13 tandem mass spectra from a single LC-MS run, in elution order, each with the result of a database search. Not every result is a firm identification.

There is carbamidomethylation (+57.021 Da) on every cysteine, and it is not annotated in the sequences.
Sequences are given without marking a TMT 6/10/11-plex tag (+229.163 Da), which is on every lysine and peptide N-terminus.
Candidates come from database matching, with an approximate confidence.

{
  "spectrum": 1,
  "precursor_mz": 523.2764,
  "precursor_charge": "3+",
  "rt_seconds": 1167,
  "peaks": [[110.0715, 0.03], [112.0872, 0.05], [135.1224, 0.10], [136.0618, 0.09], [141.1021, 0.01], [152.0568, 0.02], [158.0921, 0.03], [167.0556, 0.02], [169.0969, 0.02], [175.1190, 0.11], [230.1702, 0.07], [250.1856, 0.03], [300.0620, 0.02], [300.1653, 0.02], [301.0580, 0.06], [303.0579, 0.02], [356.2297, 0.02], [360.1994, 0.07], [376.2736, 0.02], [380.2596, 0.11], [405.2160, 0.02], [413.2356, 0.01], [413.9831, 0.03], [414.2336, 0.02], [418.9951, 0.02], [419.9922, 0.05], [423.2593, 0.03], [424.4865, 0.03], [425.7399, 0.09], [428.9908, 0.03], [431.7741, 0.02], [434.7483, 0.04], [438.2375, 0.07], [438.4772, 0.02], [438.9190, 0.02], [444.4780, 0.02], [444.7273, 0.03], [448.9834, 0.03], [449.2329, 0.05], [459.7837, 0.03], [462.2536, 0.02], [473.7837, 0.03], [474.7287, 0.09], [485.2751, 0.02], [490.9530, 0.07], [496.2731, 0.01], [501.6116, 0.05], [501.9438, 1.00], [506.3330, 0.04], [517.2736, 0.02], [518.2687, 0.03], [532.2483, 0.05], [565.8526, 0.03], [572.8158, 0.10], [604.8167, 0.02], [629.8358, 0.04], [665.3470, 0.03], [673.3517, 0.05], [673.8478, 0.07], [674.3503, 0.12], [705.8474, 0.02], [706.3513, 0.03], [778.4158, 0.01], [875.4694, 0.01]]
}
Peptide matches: {"EKETM[Oxidation]DNAR": "probable, 90%"}
Identified fragments: 112.0872 [immonium R-NH3] | 158.0921 [y1-NH3] | 175.1190 [y1] | 230.1702 [tag ion] | 360.1994 [y3] | 423.2593 [b3²⁺] | 473.7837 [b4²⁺] | 501.9438 [prec-CH4SO³⁺] | 517.2736 [prec-H2O³⁺] | 604.8167 [b6²⁺]

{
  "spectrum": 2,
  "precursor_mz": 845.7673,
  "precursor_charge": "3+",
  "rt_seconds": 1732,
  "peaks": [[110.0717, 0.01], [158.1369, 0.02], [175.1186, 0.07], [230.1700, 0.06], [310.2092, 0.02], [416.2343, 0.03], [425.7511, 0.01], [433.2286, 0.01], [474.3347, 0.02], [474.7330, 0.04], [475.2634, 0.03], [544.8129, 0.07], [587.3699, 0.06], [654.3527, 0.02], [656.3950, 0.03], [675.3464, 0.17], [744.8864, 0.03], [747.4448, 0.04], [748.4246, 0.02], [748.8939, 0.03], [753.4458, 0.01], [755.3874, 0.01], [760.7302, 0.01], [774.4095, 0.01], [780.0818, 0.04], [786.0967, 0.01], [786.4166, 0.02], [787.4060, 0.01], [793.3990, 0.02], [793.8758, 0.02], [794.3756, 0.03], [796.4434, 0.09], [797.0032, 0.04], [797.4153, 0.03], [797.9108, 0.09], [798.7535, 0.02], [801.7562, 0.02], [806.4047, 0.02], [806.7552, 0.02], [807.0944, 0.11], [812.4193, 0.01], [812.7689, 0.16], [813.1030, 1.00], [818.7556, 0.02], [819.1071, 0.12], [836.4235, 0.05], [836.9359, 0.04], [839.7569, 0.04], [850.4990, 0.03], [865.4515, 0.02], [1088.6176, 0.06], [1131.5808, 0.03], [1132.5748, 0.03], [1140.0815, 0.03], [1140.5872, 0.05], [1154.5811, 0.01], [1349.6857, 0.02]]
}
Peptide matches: {"TKEMAS[Phospho]PSSESNESKR": "probable, 85%"}
Identified fragments: 175.1186 [y1] | 230.1700 [tag ion] | 310.2092 [y3²⁺] | 475.2634 [y6²⁺] | 544.8129 [b6-H3PO4²⁺] | 675.3464 [y10²⁺] | 744.8864 [b10-H3PO4²⁺] | 793.8758 [b10²⁺] | 794.3756 [y12²⁺] | 813.1030 [prec-H3PO4³⁺] | 839.7569 [prec-H2O³⁺] | 1088.6176 [b6-H3PO4] | 1349.6857 [y10]

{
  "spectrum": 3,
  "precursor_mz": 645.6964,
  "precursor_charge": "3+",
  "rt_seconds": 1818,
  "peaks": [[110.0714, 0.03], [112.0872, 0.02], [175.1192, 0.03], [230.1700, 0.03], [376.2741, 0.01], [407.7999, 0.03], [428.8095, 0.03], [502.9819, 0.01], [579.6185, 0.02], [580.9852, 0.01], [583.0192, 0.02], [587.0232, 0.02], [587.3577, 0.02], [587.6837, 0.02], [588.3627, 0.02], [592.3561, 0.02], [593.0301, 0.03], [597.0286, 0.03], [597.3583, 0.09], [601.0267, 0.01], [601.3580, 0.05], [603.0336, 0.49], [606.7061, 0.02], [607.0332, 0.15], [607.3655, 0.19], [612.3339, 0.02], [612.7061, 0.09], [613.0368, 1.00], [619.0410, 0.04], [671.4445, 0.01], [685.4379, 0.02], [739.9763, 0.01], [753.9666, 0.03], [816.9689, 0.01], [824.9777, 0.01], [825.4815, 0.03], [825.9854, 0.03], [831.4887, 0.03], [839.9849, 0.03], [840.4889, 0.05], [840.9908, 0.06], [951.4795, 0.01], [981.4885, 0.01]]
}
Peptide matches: {"LKRPTPAFHS[Phospho]SR": "uncertain, 50%", "LKRPTPAFHSS[Phospho]R": "outside chance, 35%"}
Identified fragments (first sequence): 110.0714 [immonium H] | 112.0872 [immonium R-NH3] | 175.1192 [y1] | 230.1700 [tag ion] | 428.8095 [b3²⁺] | 613.0368 [prec-H3PO4³⁺] | 685.4379 [b8²⁺] | 753.9666 [b9²⁺] | 981.4885 [y9-H3PO4]

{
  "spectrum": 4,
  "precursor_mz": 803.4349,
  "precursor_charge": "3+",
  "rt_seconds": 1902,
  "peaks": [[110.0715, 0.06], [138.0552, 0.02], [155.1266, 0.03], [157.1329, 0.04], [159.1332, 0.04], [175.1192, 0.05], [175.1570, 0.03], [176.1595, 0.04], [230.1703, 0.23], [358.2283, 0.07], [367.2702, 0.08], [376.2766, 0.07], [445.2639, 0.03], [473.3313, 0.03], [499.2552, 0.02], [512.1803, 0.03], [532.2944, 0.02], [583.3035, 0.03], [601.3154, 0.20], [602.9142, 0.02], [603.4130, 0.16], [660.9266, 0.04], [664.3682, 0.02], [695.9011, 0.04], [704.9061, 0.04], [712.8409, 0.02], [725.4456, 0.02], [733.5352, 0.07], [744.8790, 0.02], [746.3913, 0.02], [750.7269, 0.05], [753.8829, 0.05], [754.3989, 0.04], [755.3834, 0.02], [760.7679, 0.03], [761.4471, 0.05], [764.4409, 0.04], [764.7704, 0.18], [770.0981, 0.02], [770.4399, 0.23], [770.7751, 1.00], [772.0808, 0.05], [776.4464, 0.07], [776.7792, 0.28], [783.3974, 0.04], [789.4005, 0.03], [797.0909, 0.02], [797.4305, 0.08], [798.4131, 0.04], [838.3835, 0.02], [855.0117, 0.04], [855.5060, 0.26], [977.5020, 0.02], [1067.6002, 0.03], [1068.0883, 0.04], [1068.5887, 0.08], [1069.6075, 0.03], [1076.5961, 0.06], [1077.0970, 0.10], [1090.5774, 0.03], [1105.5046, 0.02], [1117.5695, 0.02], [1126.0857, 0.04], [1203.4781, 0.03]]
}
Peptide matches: {"QSSS[Phospho]PYEDKDKK": "secure, 98%"}
Identified fragments: 230.1703 [tag ion] | 358.2283 [b1] | 367.2702 [y2²⁺] | 376.2766 [y1] | 445.2639 [b2] | 532.2944 [b3] | 601.3154 [b4-H3PO4] | 603.4130 [y4²⁺] | 660.9266 [y5²⁺] | 725.4456 [y6²⁺] | 733.5352 [y2] | 770.7751 [prec-H3PO4³⁺] | 789.4005 [b10-H3PO4²⁺] | 797.4305 [prec-H2O³⁺] | 838.3835 [b10²⁺] | 855.5060 [y8²⁺] | 1105.5046 [b8-H3PO4] | 1203.4781 [b8]

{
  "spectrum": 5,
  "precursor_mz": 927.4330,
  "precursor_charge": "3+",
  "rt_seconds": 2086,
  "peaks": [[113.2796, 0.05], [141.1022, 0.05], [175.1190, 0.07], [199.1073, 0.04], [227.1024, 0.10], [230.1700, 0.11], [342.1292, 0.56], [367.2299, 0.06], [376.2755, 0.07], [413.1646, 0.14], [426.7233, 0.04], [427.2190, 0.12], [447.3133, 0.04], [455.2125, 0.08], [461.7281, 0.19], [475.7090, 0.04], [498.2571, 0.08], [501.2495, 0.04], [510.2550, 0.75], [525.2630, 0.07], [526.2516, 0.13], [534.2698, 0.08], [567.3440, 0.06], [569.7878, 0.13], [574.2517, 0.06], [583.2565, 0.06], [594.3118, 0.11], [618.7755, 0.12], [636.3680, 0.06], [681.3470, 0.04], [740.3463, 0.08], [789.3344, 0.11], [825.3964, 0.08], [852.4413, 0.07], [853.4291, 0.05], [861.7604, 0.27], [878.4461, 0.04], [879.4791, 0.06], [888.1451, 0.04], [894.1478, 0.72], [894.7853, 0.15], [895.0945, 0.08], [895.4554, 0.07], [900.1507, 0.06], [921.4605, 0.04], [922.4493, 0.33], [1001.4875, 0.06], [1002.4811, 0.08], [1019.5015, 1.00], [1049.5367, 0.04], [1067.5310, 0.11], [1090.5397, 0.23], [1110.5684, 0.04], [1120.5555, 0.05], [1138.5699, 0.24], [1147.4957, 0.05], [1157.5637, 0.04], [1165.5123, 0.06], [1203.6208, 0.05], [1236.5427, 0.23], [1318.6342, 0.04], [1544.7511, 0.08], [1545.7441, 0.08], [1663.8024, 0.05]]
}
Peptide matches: {"HSLS[Phospho]SESQAPEDIAPPGSSPHANR": "uncertain, 60%", "HSLSS[Phospho]ESQAPEDIAPPGSSPHANR": "outside chance, 30%"}
Identified fragments (first sequence): 175.1190 [y1] | 199.1073 [internal-PE-CO] | 227.1024 [internal-PE] | 230.1700 [tag ion] | 342.1292 [internal-PED] | 367.2299 [b1] | 413.1646 [internal-APED] | 426.7233 [b6-H3PO4²⁺] | 455.2125 [internal-PEDI] | 461.7281 [y9²⁺] | 475.7090 [b6²⁺] | 501.2495 [y10-H2O²⁺] | 510.2550 [y10²⁺] | 526.2516 [internal-PEDIA] | 534.2698 [b8-H3PO4²⁺] | 567.3440 [b3] | 569.7878 [b9-H3PO4²⁺] | 574.2517 [b8-H2O²⁺] | 583.2565 [b8²⁺] | 594.3118 [y5] | 618.7755 [b9²⁺] | 636.3680 [b4-H3PO4] | 681.3470 [y6] | 740.3463 [b12-H3PO4²⁺] | 789.3344 [b12²⁺] | 825.3964 [y8] | 852.4413 [b6-H3PO4] | 894.7853 [prec-H3PO4³⁺] | 922.4493 [y9] | 1001.4875 [y10-H2O] | 1002.4811 [y10-NH3] | 1019.5015 [y10] | 1067.5310 [b8-H3PO4] | 1090.5397 [y11] | 1138.5699 [b9-H3PO4] | 1147.4957 [b8-H2O] | 1165.5123 [b8] | 1203.6208 [y12] | 1236.5427 [b9] | 1318.6342 [y13] | 1544.7511 [y15] | 1545.7441 [y15 M+1] | 1663.8024 [b14-H3PO4]

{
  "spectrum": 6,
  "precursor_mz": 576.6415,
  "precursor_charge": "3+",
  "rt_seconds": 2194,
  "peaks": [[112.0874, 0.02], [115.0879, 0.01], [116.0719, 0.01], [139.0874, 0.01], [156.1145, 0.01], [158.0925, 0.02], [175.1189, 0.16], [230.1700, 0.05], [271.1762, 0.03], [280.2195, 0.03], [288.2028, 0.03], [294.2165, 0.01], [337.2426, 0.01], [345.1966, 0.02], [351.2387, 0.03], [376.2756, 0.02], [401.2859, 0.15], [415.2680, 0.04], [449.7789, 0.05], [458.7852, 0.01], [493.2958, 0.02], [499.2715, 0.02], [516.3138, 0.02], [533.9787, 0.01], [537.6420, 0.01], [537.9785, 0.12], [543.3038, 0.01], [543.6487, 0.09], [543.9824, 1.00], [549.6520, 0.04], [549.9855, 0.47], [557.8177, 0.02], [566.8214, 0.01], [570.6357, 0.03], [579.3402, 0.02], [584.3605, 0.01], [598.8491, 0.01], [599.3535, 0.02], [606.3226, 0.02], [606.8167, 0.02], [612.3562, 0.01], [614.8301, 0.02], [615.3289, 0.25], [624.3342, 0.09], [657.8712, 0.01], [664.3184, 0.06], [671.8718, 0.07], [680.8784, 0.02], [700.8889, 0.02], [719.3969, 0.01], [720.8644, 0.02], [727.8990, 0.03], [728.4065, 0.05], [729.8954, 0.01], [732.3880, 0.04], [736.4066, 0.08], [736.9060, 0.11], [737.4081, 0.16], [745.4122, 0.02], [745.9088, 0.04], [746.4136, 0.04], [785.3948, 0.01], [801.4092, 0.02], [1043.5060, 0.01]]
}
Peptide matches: {"KNQS[Phospho]SEDILR": "probable, 95%"}
Identified fragments: 112.0874 [immonium R-NH3] | 158.0925 [y1-NH3] | 175.1189 [y1] | 230.1700 [tag ion] | 271.1762 [y2-NH3] | 288.2028 [y2] | 294.2165 [b1²⁺] | 351.2387 [b2²⁺] | 401.2859 [y3] | 415.2680 [b3²⁺] | 449.7789 [b4-H3PO4²⁺] | 493.2958 [b5-H3PO4²⁺] | 516.3138 [y4] | 543.9824 [prec-H3PO4³⁺] | 557.8177 [b6-H3PO4²⁺] | 570.6357 [prec-H2O³⁺] | 615.3289 [b7-H3PO4²⁺] | 664.3184 [b7²⁺] | 671.8718 [b8-H3PO4²⁺] | 720.8644 [b8²⁺] | 728.4065 [b9-H3PO4²⁺] | 732.3880 [y6] | 801.4092 [y7-H3PO4] | 1043.5060 [y9-H3PO4]

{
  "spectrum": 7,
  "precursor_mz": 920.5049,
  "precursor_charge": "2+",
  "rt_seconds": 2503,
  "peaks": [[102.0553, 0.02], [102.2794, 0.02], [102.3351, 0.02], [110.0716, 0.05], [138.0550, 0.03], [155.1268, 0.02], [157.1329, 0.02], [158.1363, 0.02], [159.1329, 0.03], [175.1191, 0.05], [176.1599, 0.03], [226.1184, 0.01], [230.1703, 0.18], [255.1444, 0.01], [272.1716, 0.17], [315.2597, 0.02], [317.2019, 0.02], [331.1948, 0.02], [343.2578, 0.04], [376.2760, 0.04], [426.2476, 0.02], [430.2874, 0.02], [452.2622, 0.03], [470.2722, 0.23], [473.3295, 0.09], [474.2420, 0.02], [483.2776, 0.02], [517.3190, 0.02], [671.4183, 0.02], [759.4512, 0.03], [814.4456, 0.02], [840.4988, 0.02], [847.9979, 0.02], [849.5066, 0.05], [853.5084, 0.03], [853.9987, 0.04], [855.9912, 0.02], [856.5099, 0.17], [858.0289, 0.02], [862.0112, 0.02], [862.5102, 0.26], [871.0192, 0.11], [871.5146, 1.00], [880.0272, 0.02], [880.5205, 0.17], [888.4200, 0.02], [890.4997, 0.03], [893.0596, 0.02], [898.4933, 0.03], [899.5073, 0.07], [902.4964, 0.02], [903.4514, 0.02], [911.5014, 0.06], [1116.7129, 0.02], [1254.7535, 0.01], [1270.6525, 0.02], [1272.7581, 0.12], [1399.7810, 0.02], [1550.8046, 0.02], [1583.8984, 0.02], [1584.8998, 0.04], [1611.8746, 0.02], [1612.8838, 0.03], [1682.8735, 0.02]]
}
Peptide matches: {"LSSLEKSS[Phospho]PTPR": "probable, 95%", "LSSLEKS[Phospho]SPTPR": "outside chance, 5%"}
Identified fragments (first sequence): 102.0553 [immonium E] | 175.1191 [y1] | 230.1703 [tag ion] | 255.1444 [y2-NH3] | 272.1716 [y2] | 315.2597 [a1] | 343.2578 [b1] | 430.2874 [b2] | 452.2622 [y4-H2O] | 470.2722 [y4] | 517.3190 [b3] | 759.4512 [b5] | 871.5146 [prec-H3PO4²⁺] | 911.5014 [prec-H2O²⁺] | 1116.7129 [b6] | 1272.7581 [b8-H3PO4] | 1399.7810 [y11-H3PO4]

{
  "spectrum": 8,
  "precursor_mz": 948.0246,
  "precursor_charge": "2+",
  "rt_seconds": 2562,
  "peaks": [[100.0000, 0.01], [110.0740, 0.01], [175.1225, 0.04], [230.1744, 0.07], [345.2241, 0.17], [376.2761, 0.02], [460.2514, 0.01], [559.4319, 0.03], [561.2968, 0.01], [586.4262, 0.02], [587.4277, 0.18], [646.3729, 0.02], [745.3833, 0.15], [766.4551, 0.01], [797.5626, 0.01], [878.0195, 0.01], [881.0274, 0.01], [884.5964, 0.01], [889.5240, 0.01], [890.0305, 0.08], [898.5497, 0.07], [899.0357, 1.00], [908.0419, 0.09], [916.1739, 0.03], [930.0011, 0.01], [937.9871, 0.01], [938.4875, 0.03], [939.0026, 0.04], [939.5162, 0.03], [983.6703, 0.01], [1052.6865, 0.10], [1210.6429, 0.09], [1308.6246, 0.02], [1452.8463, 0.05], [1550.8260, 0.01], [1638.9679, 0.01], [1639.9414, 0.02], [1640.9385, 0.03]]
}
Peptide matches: {"KPLSVS[Phospho]PSTDGLR": "secure, 99%"}
Identified fragments: 345.2241 [y3] | 460.2514 [y4] | 559.4319 [a1] | 561.2968 [y5] | 587.4277 [b1] | 745.3833 [y7] | 797.5626 [b3] | 884.5964 [b4] | 899.0357 [prec-H3PO4²⁺] | 939.5162 [prec-NH3²⁺] | 983.6703 [b5] | 1052.6865 [b6-H3PO4] | 1210.6429 [y12-H3PO4] | 1308.6246 [y12] | 1452.8463 [b10-H3PO4] | 1550.8260 [b10]

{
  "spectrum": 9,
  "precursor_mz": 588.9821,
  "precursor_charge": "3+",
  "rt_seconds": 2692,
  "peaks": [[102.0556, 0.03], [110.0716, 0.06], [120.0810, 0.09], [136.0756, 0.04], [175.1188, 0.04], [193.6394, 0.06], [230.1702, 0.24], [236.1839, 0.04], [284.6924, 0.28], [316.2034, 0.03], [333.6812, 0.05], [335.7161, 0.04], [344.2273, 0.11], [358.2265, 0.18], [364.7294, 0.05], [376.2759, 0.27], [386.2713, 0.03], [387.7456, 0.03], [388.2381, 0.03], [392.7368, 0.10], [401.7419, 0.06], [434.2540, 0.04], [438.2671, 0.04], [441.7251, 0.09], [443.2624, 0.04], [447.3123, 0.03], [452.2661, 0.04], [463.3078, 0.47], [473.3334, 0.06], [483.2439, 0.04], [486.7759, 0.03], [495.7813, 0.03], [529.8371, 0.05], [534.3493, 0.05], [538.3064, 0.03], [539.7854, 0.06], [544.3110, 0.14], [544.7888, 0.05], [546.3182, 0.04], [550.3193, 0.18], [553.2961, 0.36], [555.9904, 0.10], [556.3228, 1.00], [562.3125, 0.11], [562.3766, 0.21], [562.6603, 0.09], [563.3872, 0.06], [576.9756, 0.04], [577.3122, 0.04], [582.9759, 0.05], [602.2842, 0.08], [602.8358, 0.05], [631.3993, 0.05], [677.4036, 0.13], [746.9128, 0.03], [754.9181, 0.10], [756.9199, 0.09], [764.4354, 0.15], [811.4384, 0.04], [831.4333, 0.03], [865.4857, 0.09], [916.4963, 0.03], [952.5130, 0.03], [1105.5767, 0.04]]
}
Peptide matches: {"RIS[Phospho]FSTSDVSK": "secure, 99%"}
Identified fragments: 120.0810 [immonium F] | 193.6394 [b1²⁺] | 230.1702 [tag ion] | 284.6924 [b3-H3PO4²⁺] | 333.6812 [b3²⁺] | 358.2265 [b4-H3PO4²⁺] | 376.2759 [y1] | 386.2713 [b1] | 401.7419 [b5-H3PO4²⁺] | 441.7251 [b5-H2O²⁺] | 452.2661 [b6-H3PO4²⁺] | 463.3078 [y2] | 495.7813 [b7-H3PO4²⁺] | 553.2961 [b8-H3PO4²⁺] | 556.3228 [prec-H3PO4³⁺] | 562.3766 [y3] | 582.9759 [prec-H2O³⁺] | 602.2842 [b8²⁺] | 602.8358 [b9-H3PO4²⁺] | 677.4036 [y4] | 764.4354 [y5] | 865.4857 [y6] | 952.5130 [y7] | 1105.5767 [b8-H3PO4]

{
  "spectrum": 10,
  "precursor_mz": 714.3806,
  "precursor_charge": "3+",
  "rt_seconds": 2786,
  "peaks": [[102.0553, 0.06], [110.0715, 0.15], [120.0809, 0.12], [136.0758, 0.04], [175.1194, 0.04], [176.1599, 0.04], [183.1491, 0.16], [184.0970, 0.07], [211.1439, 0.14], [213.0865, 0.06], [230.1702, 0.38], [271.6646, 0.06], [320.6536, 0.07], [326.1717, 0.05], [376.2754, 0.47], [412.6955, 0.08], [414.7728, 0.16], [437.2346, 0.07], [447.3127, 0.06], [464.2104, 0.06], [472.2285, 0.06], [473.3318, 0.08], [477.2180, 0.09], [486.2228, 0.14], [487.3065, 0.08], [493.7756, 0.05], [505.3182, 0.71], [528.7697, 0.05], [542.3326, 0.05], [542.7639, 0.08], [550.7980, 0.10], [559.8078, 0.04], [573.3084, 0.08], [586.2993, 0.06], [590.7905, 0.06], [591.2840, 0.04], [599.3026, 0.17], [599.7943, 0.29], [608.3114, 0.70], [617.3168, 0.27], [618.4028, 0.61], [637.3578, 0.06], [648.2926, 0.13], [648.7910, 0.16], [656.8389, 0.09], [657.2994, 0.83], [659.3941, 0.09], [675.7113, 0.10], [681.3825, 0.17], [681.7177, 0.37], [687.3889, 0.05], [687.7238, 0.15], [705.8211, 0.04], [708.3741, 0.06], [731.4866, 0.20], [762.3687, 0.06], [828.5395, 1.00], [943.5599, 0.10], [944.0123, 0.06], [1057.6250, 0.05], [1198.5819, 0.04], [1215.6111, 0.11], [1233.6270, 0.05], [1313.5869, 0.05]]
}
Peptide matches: {"SRS[Phospho]TTELNDPLIEK": "uncertain, 50%", "S[Phospho]RSTTELNDPLIEK": "uncertain, 45%"}
Identified fragments (first sequence): 102.0553 [immonium E] | 183.1491 [internal-PL-CO] | 211.1439 [internal-PL] | 213.0865 [internal-DP] | 230.1702 [tag ion] | 271.6646 [b3-H3PO4²⁺] | 320.6536 [b3²⁺] | 326.1717 [internal-DPL] | 376.2754 [y1] | 412.6955 [b5-H2O²⁺] | 414.7728 [y5²⁺] | 437.2346 [b6-H3PO4²⁺] | 477.2180 [b6-H2O²⁺] | 486.2228 [b6²⁺] | 487.3065 [y2-H2O] | 493.7756 [b7-H3PO4²⁺] | 505.3182 [y2] | 542.7639 [b7²⁺] | 550.7980 [b8-H3PO4²⁺] | 608.3114 [b9-H3PO4²⁺] | 618.4028 [y3] | 648.2926 [b9-H2O²⁺] | 648.7910 [b9-NH3²⁺] | 656.8389 [b10-H3PO4²⁺] | 657.2994 [b9²⁺] | 681.7177 [prec-H3PO4³⁺] | 705.8211 [b10²⁺] | 708.3741 [prec-H2O³⁺] | 731.4866 [y4] | 762.3687 [b11²⁺] | 828.5395 [y5] | 943.5599 [y6] | 1215.6111 [b9-H3PO4] | 1313.5869 [b9]

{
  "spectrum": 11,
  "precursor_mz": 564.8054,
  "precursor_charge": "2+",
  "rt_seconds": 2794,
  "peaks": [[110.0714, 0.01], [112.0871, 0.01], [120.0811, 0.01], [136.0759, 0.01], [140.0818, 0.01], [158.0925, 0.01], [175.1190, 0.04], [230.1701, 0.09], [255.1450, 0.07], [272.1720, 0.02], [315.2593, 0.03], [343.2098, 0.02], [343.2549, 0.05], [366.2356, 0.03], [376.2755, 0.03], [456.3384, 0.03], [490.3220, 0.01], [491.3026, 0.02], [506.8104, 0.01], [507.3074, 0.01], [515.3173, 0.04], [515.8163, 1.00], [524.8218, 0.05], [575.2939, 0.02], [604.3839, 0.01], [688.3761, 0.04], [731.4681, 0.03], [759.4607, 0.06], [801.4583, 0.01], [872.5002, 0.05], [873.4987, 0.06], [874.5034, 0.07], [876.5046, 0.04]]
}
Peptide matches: {"ILYS[Phospho]APR": "secure, 99%"}
Identified fragments: 112.0871 [immonium R-NH3] | 136.0759 [immonium Y] | 158.0925 [y1-NH3] | 175.1190 [y1] | 230.1701 [tag ion] | 255.1450 [y2-NH3] | 272.1720 [y2] | 315.2593 [a1] | 343.2098 [y3] | 343.2549 [b1] | 456.3384 [b2] | 515.8163 [prec-H3PO4²⁺] | 575.2939 [y5-H3PO4] | 688.3761 [y6-H3PO4] | 759.4607 [b5-H3PO4]

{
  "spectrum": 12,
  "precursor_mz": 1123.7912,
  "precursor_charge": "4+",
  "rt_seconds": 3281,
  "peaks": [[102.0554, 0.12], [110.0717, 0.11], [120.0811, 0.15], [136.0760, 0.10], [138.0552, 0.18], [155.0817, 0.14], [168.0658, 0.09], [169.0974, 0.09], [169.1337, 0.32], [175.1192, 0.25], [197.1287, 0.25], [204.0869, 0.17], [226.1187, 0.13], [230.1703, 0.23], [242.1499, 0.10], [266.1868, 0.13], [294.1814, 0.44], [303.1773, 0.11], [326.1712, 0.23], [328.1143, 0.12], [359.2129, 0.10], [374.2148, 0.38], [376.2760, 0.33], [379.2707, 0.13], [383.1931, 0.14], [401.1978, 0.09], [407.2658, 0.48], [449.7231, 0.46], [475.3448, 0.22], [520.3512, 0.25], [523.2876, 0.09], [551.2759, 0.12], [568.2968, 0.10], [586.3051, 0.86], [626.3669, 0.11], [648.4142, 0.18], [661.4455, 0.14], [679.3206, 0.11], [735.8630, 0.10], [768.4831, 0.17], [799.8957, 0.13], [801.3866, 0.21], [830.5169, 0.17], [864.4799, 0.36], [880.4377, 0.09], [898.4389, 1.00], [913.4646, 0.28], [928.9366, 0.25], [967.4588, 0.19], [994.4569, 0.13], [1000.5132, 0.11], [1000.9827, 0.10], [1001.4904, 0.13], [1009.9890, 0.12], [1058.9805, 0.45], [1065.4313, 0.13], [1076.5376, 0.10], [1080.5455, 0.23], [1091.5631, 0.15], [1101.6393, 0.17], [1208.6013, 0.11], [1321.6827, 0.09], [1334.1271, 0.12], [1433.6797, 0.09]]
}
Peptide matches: {"EASS[Phospho]PPTHIQLQEEMEPVEGPAPPVLIQLS[Phospho]PPNTDAGAR": "favoured, 65%", "EAS[Phospho]SPPTHIQLQEEMEPVEGPAPPVLIQLS[Phospho]PPNTDAGAR": "outside chance, 25%"}
Identified fragments (first sequence): 102.0554 [immonium E] | 110.0717 [immonium H] | 155.0817 [internal-GP] | 169.0974 [internal-PA] | 169.1337 [internal-PV-CO] | 175.1192 [y1] | 197.1287 [internal-PV] | 226.1187 [internal-GPA] | 230.1703 [tag ion] | 242.1499 [internal-IQ] | 294.1814 [internal-PPV] | 303.1773 [y3] | 326.1712 [internal-EPV] | 359.2129 [b1] | 374.2148 [y4] | 383.1931 [internal-PVEG] | 401.1978 [y8²⁺] | 407.2658 [internal-PPVL] | 449.7231 [y9²⁺] | 520.3512 [internal-PPVLI] | 586.3051 [b4-H3PO4] | 679.3206 [b10²⁺] | 735.8630 [b11²⁺] | 799.8957 [b12²⁺] | 801.3866 [y8] | 864.4799 [y17-H3PO4²⁺] | 898.4389 [y9] | 913.4646 [y17²⁺] | 928.9366 [b14²⁺] | 967.4588 [y10-H3PO4] | 994.4569 [b15²⁺] | 1009.9890 [b16-H3PO4²⁺] | 1058.9805 [b16²⁺] | 1065.4313 [y10] | 1080.5455 [y11-H3PO4] | 1208.6013 [y12-H3PO4] | 1321.6827 [y13-H3PO4] | 1334.1271 [b22²⁺]

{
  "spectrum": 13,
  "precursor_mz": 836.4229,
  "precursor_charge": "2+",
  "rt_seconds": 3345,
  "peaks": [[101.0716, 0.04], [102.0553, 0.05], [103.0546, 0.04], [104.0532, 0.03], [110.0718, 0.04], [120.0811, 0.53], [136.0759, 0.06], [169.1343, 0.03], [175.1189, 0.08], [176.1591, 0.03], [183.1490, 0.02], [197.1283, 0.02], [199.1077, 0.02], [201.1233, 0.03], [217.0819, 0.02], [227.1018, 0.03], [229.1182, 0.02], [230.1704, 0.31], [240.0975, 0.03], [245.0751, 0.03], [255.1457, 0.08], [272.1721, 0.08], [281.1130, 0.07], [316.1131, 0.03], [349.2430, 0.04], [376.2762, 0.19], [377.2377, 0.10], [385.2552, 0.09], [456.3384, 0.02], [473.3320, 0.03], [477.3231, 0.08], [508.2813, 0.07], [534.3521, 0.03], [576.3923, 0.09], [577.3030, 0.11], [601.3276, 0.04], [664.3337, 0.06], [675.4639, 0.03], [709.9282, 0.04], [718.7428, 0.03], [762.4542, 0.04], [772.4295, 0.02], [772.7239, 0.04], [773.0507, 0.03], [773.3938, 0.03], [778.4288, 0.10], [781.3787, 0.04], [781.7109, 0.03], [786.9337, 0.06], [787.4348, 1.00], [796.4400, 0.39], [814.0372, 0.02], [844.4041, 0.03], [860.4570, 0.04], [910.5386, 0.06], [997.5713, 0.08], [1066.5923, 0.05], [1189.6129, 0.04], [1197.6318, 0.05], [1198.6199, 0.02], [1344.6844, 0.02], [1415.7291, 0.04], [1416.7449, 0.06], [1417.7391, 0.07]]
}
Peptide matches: {"FMS[Phospho]SPVLSELPR": "probable, 95%"}
Identified fragments: 102.0553 [immonium E] | 104.0532 [immonium M] | 120.0811 [immonium F] | 169.1343 [internal-PV-CO] | 175.1189 [y1] | 197.1283 [internal-PV] | 201.1233 [internal-LS] | 217.0819 [internal-SE] | 230.1704 [tag ion] | 255.1457 [y2-NH3] | 272.1721 [y2] | 349.2430 [a1] | 377.2377 [b1] | 385.2552 [y3] | 508.2813 [b2] | 577.3030 [b3-H3PO4] | 601.3276 [y5] | 664.3337 [b4-H3PO4] | 787.4348 [prec-H3PO4²⁺] | 860.4570 [b6-H3PO4] | 910.5386 [y8] | 997.5713 [y9] | 1066.5923 [y10-H3PO4] | 1189.6129 [b9-H3PO4] | 1197.6318 [y11-H3PO4]

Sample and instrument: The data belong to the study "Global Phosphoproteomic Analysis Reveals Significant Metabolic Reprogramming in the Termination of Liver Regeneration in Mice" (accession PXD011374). The specimen is from Mus musculus. Sample details: material: liver; extract: phosphopeptides (IMAC enrichment). Peptides were generated by digestion with trypsin. Acquisition: HCD on Q Exactive Plus.